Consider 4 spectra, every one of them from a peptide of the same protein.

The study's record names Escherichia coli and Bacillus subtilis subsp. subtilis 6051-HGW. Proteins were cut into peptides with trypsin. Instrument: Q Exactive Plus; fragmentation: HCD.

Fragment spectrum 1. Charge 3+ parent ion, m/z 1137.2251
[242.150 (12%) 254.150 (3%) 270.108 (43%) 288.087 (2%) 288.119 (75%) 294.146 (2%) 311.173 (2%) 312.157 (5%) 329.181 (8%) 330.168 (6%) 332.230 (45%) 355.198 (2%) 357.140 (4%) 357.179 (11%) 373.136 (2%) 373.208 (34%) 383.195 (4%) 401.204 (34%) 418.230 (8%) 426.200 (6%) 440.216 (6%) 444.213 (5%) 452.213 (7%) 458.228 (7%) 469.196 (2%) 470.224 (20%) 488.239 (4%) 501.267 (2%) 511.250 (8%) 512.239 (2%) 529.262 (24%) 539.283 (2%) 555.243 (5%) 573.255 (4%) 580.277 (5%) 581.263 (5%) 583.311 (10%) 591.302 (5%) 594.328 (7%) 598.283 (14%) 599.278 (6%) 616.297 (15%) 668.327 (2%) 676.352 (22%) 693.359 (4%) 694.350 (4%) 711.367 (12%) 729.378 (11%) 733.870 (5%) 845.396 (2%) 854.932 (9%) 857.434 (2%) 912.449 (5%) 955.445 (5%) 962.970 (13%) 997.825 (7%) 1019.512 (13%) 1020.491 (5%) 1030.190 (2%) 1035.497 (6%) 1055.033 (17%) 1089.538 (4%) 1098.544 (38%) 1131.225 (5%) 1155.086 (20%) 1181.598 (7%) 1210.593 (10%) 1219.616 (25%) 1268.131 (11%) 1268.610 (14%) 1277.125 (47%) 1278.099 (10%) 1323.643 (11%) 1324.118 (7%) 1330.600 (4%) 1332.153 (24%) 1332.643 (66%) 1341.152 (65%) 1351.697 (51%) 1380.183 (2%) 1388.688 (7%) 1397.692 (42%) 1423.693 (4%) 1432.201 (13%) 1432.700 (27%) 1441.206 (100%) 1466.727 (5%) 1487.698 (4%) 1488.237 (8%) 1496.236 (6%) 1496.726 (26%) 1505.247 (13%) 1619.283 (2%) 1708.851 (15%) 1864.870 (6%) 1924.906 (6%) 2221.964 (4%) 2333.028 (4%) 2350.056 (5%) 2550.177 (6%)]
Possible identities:
1) ATDLQSIQDEISALTDEIDGISNRTEFN(deam)GKK - 0.98
Fragment ions:
- 1441.206: y26²⁺
- 288.119: b3
- 1332.643: y24-NH3²⁺
- 1341.152: y24²⁺
- 1351.697: y12
- 1277.125: y23²⁺
- 332.230: y3
- 270.108: b3-H2O
- 1397.692: y25²⁺
- 1098.544: y20²⁺
- 401.204: b4
- 373.208: a4
- 1432.700: y26-NH3²⁺
- 1496.726: y27-NH3²⁺
- 1219.616: y22²⁺
- 529.262: b5
- 1332.153: y24-H2O²⁺
- 676.352: y12²⁺
- 1155.086: y21²⁺
- 1055.033: y19²⁺
- 616.297: b6
- 1708.851: y15
- 598.283: b6-H2O
- 1268.610: y23-NH3²⁺
- 1432.201: y26-H2O²⁺
- 1505.247: y27²⁺
- 962.970: y17²⁺
- 1019.512: y18²⁺
- 242.150: LQ internal
- 711.367: b7-H2O
- 1268.131: y23-H2O²⁺
- 729.378: b7
- 357.179: DLQ internal
- 1210.593: y22-H2O²⁺
- 854.932: y15²⁺
- 511.250: b5-H2O
- 329.181: LQS internal
- 1181.598: y10
- 458.228: TDLQ internal
- 1388.688: y25-H2O²⁺
- 594.328: y5
- 1924.906: y17
- 330.168: TDL internal
- 1496.236: y27-H2O²⁺
- 733.870: y13²⁺
- 1466.727: y13
- 955.445: b9-NH3
- 912.449: y16²⁺
- 591.302: y10²⁺
- 1131.225: precursor-H2O³⁺
- 444.213: DLQS internal
- 312.157: TDL-H2O internal
- 383.195: b4-H2O
- 1089.538: y20-H2O²⁺
- 857.434: b8
- 373.136: QDE internal
- 311.173: LQS-H2O internal
- 512.239: b5-NH3
- 1619.283: y29²⁺
- 501.267: a5

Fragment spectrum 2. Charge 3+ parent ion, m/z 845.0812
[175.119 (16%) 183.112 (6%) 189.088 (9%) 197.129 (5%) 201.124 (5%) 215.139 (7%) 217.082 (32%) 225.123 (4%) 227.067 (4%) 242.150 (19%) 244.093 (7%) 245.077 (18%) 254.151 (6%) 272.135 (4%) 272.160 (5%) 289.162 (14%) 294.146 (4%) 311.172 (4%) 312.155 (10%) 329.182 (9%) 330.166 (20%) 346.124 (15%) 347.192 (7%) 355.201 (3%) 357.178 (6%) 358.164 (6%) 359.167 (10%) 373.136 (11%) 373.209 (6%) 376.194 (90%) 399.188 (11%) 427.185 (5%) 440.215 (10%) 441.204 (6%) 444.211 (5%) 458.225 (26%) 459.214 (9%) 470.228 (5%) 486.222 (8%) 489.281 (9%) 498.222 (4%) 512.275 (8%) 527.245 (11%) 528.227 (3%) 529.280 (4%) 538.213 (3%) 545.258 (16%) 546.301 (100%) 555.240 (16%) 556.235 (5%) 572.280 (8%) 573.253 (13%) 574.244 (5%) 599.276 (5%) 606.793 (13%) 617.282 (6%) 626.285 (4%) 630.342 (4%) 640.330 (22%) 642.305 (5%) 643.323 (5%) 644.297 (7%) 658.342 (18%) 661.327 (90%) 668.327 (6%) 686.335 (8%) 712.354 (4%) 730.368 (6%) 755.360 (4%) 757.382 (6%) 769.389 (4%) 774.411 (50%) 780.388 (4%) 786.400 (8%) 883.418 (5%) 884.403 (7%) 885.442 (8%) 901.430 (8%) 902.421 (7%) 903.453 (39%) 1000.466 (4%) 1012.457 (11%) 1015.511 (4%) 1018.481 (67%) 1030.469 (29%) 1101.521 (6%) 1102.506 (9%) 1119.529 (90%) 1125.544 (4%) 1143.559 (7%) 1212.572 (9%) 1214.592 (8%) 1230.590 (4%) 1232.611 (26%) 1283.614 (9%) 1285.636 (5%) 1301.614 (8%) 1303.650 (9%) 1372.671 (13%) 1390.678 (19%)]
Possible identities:
1) TDLQSIQDEISALTDEIDGISNR - 0.99
Fragment ions:
- 546.301: y5
- 376.194: y3
- 661.327: y6
- 1119.529: y10
- 1018.481: y9
- 774.411: y7
- 903.453: y8
- 217.082: b2
- 1030.469: b9
- 458.225: b4
- 1232.611: y11
- 640.330: b6-H2O
- 330.166: b3
- 1390.678: y13
- 242.150: LQ internal
- 658.342: b6
- 245.077: DE internal
- 175.119: y1
- 545.258: b5
- 346.124: TDE internal
- 289.162: y2
- 1372.671: y13-H2O
- 373.136: QDE internal
- 527.245: b5-H2O
- 1012.457: b9-H2O
- 440.215: b4-H2O
- 312.155: b3-H2O
- 359.167: y3-NH3
- 489.281: y4
- 1303.650: y12
- 1283.614: b12-H2O
- 1212.572: b11-H2O
- 329.182: LQS internal
- 1102.506: y10-NH3
- 189.088: a2
- 786.400: b7
- 1301.614: b12
- 901.430: b8
- 1214.592: y11-H2O
- 486.222: IQDE internal
- 885.442: y8-H2O
- 1143.559: b10
- 644.297: y6-NH3
- 244.093: QD internal
- 884.403: b8-NH3
- 215.139: LT internal
- 254.151: ISA-H2O internal
- 373.209: SALT internal
- 357.178: DLQ internal
- 1101.521: y10-H2O
- 183.112: SI-H2O internal
- 757.382: y7-NH3
- 358.164: DEI internal
- 1285.636: y12-H2O
- 201.124: SI internal
- 197.129: LT-H2O internal
- 444.211: DLQS internal
- 883.418: b8-H2O
- 272.160: ISA internal
- 643.323: y6-H2O
- 1000.466: y9-H2O
- 311.172: LQS-H2O internal
- 630.342: a6
- 227.067: DE-H2O internal
- 1230.590: b11
- 272.135: y2-NH3
- 1125.544: b10-H2O
- 528.227: b5-NH3

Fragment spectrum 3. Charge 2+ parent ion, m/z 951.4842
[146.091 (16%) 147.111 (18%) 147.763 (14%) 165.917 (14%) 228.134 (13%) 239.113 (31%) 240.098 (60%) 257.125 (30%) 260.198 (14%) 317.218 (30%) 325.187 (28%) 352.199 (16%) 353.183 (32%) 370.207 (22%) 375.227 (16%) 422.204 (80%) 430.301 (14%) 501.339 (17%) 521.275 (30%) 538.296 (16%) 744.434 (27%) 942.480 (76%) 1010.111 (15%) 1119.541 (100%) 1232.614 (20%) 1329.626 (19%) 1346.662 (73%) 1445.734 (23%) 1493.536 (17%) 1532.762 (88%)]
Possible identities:
1) QQISVNIEDMGADALGIK - 0.99
Fragment ions:
- 1119.541: y11
- 1532.762: y15
- 942.480: precursor-H2O²⁺
- 1346.662: y13
- 240.098: b2-NH3
- 353.183: b3-NH3
- 239.113: b2-H2O
- 317.218: y3
- 257.125: b2
- 744.434: y8
- 1445.734: y14
- 370.207: b3
- 1232.614: y12
- 1329.626: y13-NH3
- 147.111: y1
- 501.339: y5
- 352.199: b3-H2O
- 538.296: b5-H2O
- 430.301: y4
- 260.198: y2
- 228.134: NI internal

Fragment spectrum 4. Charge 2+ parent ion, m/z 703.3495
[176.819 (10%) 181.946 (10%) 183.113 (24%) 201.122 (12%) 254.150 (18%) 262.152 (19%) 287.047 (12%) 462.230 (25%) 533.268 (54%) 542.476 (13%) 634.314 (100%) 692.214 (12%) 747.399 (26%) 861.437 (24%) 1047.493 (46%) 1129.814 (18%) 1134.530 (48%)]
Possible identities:
1) LSASGENLTAAESR - 0.99
Fragment ions:
- 634.314: y6
- 533.268: y5
- 1134.530: y11
- 1047.493: y10
- 747.399: y7
- 462.230: y4
- 183.113: b2-H2O
- 861.437: y8
- 262.152: y2
- 254.150: b3-H2O
- 201.122: b2

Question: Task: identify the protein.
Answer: Flagellin (hag, P02968, Bacillus subtilis).

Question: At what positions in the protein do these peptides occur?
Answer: ATDLQSIQDEISALTDEIDGISNRTEFNGKK (106-136), TDLQSIQDEISALTDEIDGISNR (107-129), QQISVNIEDMGADALGIK (165-182), LSASGENLTAAESR (249-262).

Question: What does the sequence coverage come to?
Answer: 63 of 304 residues (21%).